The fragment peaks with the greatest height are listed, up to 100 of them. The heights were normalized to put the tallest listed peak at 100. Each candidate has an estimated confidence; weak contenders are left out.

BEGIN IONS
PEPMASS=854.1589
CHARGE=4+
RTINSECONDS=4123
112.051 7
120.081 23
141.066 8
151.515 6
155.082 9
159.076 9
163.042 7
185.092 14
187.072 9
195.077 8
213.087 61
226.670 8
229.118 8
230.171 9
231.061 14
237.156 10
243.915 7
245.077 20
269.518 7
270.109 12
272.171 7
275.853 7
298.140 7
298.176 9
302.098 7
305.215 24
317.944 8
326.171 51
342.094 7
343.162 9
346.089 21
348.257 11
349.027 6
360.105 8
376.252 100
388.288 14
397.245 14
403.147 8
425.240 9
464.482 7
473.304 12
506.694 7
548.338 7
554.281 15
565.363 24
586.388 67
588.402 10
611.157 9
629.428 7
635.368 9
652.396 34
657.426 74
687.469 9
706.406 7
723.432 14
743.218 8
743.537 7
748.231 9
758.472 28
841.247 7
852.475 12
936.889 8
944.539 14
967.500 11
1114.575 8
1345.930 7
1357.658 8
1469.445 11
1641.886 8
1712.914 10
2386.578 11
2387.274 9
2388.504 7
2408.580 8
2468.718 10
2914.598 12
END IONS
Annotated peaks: 565.363 y2 +K(+304.21)N; 652.396 y3 +S; 723.432 y4 +A; 852.475 y5 +E; 967.500 y6 +D; 1114.575 y7 +F; 1357.658 y9 +EN; 376.252 b1 +(+304.21)-A; 473.304 b2 +P; 586.388 b3 +L; 657.426 b4 +A; 758.472 b5 +T; 944.539 b7 +GE; 548.338 y2-NH3; 635.368 y3-NH3; 706.406 y4-NH3; 348.257 a1; 629.428 a4; 141.066 internal TG-H2O; 159.076 internal TG; 185.092 internal PD-CO; 187.072 internal GE; 213.087 internal PD; 229.118 internal EV; 231.061 internal DD; 245.077 internal ED; 302.098 internal GED; 326.171 internal EVP; 342.094 internal EDD-H2O; 343.162 internal VEN; 346.089 internal DDD; 360.105 internal EDD; 403.147 internal TGED; 425.240 internal VPDL; 554.281 internal PDLVE; 120.081 imm F; 305.215 cleaved tag
Proposed peptide: (+304.21)-APLATGEDDDDEVPDLVENFDEASK(+304.21)N [confident]
Modified residues: a TMTpro tag on the N-terminus and a TMTpro tag on K25; Elemental formula: C133[13C]14H227N31[15N]4O57; Monoisotopic mass: 3412.6291 Da; Error: -6.6 ppm; Cleavages seen: 13 of 25; Residues the ladder does not order: G6-E7, D8-V17, E18-N19, K25-N26

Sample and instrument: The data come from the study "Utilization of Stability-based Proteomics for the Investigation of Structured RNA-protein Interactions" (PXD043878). Source organism: Homo sapiens. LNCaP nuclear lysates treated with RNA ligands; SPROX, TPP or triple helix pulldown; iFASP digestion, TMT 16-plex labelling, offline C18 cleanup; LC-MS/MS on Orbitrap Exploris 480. Conditions of this sample: strain: LNCaP; material: nuclear lysate. The sample was digested using trypsin. How were the spectra acquired? On Orbitrap Exploris 480, using HCD.